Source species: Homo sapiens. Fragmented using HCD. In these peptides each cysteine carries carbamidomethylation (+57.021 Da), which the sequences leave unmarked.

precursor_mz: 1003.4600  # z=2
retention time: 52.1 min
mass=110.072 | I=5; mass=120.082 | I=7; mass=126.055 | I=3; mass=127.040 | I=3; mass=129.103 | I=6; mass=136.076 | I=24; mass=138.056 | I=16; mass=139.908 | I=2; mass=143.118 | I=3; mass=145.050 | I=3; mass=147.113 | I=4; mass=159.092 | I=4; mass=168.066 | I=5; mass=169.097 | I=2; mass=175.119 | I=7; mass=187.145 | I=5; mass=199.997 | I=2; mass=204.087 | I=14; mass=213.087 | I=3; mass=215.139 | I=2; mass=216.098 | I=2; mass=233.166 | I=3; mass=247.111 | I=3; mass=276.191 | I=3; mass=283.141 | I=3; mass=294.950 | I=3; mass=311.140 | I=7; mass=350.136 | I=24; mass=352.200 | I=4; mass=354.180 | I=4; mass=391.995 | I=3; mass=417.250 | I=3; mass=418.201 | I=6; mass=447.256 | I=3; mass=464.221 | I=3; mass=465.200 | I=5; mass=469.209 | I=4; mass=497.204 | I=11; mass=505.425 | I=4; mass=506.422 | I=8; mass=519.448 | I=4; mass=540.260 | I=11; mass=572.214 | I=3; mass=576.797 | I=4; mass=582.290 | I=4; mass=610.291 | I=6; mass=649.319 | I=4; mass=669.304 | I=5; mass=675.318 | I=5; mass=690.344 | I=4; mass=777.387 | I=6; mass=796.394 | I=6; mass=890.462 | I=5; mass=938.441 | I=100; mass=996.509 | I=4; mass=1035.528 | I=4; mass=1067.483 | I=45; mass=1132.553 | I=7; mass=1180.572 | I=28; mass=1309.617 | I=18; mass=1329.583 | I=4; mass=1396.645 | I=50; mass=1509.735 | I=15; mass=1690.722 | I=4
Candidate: GEYFLSELEPATEYMAR
Chance of being right: 0.99
Cleavages seen: 10 of 16 | Protein match: Oncostatin-M-specific receptor subunit beta (OSMR, Q99650) | Protein positions: 387-403 | Taxon: Homo sapiens | Neutral mass: 2004.905 Da
Peak assignments: y1 at 175.119; y4 at 540.260; y5 at 669.304; y8 at 938.441; y9 at 1067.483; y10 at 1180.572; y11 at 1309.617; y12 at 1396.645; y13 at 1509.735; b3 at 350.136; b4 at 497.204; b5 at 610.291; a4 at 469.209; a5 at 582.290; PA internal at 169.097; YF internal at 311.140; ATEY internal at 465.200; immonium F at 120.082; immonium Y at 136.076